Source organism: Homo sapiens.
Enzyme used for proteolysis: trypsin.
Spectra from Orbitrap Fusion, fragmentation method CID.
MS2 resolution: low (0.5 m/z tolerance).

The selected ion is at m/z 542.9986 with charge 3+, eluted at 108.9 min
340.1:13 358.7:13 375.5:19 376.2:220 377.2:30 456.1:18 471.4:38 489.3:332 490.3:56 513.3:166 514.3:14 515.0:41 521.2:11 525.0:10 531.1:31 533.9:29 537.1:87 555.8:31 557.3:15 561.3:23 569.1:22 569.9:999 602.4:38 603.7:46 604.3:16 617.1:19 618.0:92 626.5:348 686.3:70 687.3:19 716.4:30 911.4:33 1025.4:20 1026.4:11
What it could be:
* [+229.1629]-EDLPVGANILK[+229.1629] (0.99)
Elemental formula: C68[13C]8H129N15[15N]2O21
Intensity explained: 80%
Bonds covered: 4 of 10
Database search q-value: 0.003
Fragment assignments: y1+ 376.2, y1+ M+1 377.2, y2-H2O+ 471.4, y2+ 489.3, y2+ M+1 490.3, b8++ 513.3, parent-H2O+++ 537.1, b9++ 569.9, y3+ 602.4, b10++ 626.5, y4+ 716.4, b7+ 911.4